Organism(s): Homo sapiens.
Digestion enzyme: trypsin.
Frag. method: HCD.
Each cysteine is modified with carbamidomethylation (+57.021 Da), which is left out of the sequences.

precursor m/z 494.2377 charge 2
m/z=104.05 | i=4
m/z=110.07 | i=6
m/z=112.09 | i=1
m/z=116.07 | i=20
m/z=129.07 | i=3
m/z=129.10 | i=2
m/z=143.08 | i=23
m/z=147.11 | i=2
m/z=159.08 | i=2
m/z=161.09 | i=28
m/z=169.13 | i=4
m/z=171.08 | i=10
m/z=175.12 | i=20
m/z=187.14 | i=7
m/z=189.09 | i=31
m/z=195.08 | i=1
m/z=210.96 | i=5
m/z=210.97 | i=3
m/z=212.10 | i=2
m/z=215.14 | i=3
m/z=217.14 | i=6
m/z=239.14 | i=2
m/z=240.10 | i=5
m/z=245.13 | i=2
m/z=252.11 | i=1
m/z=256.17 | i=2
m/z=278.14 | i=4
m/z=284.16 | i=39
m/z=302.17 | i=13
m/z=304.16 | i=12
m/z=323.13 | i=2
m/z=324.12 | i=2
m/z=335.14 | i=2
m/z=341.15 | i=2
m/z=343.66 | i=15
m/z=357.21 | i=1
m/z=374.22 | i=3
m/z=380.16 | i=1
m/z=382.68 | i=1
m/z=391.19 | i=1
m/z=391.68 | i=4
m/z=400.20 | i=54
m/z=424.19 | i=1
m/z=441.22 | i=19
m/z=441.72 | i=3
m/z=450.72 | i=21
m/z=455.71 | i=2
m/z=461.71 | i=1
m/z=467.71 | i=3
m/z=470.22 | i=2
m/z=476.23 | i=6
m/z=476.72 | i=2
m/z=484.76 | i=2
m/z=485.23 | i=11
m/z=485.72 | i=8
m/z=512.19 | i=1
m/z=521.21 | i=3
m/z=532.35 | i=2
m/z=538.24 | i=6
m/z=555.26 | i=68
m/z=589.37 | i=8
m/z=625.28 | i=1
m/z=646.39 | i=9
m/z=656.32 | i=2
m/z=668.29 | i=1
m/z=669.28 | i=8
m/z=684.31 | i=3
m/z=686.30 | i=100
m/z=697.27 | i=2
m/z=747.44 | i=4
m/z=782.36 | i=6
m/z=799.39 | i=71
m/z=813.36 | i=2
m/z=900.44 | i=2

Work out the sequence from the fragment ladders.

Converting the precursor at m/z 494.2377 (2+) to neutral mass gives 986.461 Da.

y-ion ladder, read starting at the C-terminus, from H2O plus a proton (19.018):
y1 175.12: +156.10 = R
y2 304.16: +129.04 = E
y3 441.22: +137.06 = H
y4 555.26: +114.04 = N
y5 686.30: +131.04 = M
y6 799.39: +113.09 = L/I
y7 900.44: +101.05 = T
From the end of the y ladder to the whole peptide (MH+): 87.03 = S

We read the b series from the N-terminus, starting from a proton (1.007):
b2 189.09: +188.08 = a gap, perhaps S + T
b3 302.17: +113.08 = L/I
b? 684.31: +382.14 = a gap (residues unknown)
b? 813.36: +129.05 = E
Final b -> MH+ less water: 156.10 = R

The peptide assignment is STLMNHER, for which the calculated mass is 986.460 Da. These steps cannot tell L from I.

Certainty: secure, 99%
Labelled peaks:
y5 686.30
y6 799.39
y4 555.26
y6²⁺ 400.20
b3-H2O 284.16
b2 189.09
a2 161.09
y7²⁺ 450.72
y1 175.12
y3 441.22
y5²⁺ 343.66
b3 302.17
y2 304.16
precursor-H2O²⁺ 485.23
b2-H2O 171.08
y5-NH3 669.28
precursor-NH3²⁺ 485.72
int TL-CO 187.14
y4-NH3 538.24
y6-NH3 782.36
int LM-CO 217.14
imm(H) 110.07
y4²⁺ 278.14
imm(M) 104.05
y6-NH3²⁺ 391.68
int TL 215.14
b6 684.31
y7-H2O²⁺ 441.72
int LM 245.13
y5-NH3²⁺ 335.14
y7 900.44
a6 656.32
b7 813.36
y6-H2O²⁺ 391.19
imm(R-NH3) 112.09
int MNHE 512.19
y3-NH3 424.19
int NH 252.11
y5-H2O 668.29